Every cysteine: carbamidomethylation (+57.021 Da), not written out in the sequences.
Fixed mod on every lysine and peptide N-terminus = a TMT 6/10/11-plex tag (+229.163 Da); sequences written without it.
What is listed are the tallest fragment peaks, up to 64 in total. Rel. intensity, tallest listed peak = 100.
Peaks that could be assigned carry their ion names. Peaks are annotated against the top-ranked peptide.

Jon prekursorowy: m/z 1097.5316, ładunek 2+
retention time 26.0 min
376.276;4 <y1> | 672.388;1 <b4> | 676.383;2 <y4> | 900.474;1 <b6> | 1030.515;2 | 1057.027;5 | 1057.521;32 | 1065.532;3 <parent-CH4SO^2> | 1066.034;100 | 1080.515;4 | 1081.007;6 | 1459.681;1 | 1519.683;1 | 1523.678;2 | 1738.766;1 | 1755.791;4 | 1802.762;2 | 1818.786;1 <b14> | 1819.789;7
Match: NQSINNNM[Oxidation]NNENADK
Match confidence: 90%
Formula: C81[13C]8H146N26[15N]2O34S | Theoretical neutral mass: 2193.0486 Da | Error: +0.0 ppm | Protein: Rhoptry neck protein 4 (PF3D7_1116000, Q8IIK5) | Position in protein: 205-219 | Observed mass: 2193.049 Da | Stretches of unproven order: N1-I4, N7-E11, N12-D14

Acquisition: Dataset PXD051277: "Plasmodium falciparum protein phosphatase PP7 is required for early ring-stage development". The biological material was derived from Plasmodium falciparum 3D7. Recorded for this sample: strain: 3D7 DiCre PP7-HA:loxP; material: schizonts (saponin-lysed parasite pellet); medium: RPMI 1640 with Albumax II in human erythrocytes; extract: SMOAC phosphopeptide enrichment, basic reversed-phase fractionation; tmt channels: vehicle (DMSO) vs rapamycin-induced PP7 disruption, 5 each; fraction: fraction 4. enzyme=trypsin. Instrument and fragmentation method: Orbitrap Eclipse, CID.